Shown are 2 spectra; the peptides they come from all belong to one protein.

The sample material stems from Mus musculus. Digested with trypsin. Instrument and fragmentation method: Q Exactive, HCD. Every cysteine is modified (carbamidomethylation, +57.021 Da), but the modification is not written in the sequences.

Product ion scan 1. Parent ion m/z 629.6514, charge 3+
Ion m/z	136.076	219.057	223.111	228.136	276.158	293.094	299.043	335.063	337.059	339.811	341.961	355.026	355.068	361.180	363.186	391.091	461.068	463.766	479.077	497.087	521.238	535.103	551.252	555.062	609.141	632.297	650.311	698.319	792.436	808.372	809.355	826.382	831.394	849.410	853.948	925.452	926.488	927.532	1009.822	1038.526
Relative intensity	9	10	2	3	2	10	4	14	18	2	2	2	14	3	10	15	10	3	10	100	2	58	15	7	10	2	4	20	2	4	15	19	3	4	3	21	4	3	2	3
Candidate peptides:
- VTQSAYAQIVQFGMSEK, probability 99%
Annotation:
- 136.076: immonium Y
- 276.158: y2
- 363.186: y3
- 551.252: y5
- 632.297: b6-H2O
- 650.311: b6
- 698.319: y6
- 808.372: y7-H2O
- 809.355: y7-NH3
- 826.382: y7
- 831.394: b8-H2O
- 849.410: b8
- 925.452: y8
- 1038.526: y9

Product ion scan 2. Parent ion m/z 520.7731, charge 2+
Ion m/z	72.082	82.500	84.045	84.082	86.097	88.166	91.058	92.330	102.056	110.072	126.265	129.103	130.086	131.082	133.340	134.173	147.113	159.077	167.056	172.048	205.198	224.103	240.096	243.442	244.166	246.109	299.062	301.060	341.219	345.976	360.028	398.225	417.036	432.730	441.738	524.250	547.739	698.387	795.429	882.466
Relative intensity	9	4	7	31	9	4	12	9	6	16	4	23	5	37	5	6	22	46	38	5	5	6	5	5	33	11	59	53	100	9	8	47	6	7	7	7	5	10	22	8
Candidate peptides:
- SASPGNSVPPK, probability 99%
Annotation:
- 72.082: immonium V
- 84.082: immonium K-NH3
- 129.103: y1-H2O
- 130.086: y1-NH3
- 131.082: a2
- 147.113: y1
- 159.077: b2
- 244.166: y2
- 246.109: b3
- 341.219: y3
- 398.225: y8++
- 432.730: y9-H2O++
- 441.738: y9++
- 698.387: y7
- 795.429: y8
- 882.466: y9

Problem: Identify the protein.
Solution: Mitochondrial inner membrane m-AAA protease component AFG3L1 (Afg3l1, Q920A7).

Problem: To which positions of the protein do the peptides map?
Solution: SASPGNSVPPK (89-99), VTQSAYAQIVQFGMSEK (645-661).

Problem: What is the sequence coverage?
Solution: 28 of the 789 residues, or 4%.